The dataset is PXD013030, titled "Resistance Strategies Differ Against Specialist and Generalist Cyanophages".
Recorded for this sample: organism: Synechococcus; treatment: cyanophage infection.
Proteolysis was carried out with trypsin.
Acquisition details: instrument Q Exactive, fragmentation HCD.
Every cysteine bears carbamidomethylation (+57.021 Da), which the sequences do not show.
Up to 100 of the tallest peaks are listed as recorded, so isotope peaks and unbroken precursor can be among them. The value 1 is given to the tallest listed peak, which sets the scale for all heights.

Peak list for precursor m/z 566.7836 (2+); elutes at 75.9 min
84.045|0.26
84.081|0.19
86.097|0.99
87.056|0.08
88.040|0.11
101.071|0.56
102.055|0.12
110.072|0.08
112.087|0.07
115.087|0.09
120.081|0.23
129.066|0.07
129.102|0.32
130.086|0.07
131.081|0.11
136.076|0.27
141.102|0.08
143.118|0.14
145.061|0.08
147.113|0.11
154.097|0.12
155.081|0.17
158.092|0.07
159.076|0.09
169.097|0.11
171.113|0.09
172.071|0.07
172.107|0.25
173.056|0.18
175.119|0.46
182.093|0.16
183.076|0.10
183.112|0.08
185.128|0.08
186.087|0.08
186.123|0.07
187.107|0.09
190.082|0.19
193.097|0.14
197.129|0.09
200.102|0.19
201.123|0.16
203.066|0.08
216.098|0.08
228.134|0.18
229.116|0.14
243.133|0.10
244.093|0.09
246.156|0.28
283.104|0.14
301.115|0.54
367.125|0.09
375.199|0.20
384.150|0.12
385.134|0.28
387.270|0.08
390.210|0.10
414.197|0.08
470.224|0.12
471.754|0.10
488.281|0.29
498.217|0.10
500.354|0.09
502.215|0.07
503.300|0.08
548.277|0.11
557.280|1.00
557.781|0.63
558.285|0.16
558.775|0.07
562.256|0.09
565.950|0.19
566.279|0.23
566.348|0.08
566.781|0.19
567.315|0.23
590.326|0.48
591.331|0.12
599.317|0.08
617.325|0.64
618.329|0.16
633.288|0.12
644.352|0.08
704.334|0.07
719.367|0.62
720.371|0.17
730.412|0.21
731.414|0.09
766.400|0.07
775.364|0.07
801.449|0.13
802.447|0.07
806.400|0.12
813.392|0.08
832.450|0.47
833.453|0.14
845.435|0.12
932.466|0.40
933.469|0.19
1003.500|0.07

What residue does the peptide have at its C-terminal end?
Arginine (R)

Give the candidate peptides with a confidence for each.
DGQLESLNTR
Confidence: 99%

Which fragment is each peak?
84.045 (Imm-E-H2O), 86.097 (Imm-L/I), 87.056 (Imm-N), 88.040 (a1), 101.071 (Imm-Q), 102.055 (Imm-E), 112.087 (Imm-R-NH3), 145.061 (a2), 158.092 (y1-NH3), 173.056 (b2), 175.119 (y1), 283.104 (b3-H2O), 301.115 (b3), 390.210 (y3), 414.197 (b4), 471.754 (y8-H2O^2+), 566.781 (precursor^2+), 590.326 (y5), 591.331 (y5 isotope), 719.367 (y6), 720.371 (y6 isotope), 832.450 (y7), 833.453 (y7 isotope)
Probable second peptide in the scan: QASDIEIEAR (2+, m/z 566.28): 200.102 (b2), 246.156 (y2), 375.199 (y3), 488.281 (y4), 617.325 (y5), 730.412 (y6), 845.435 (y7), 932.466 (y8), 1003.500 (y9)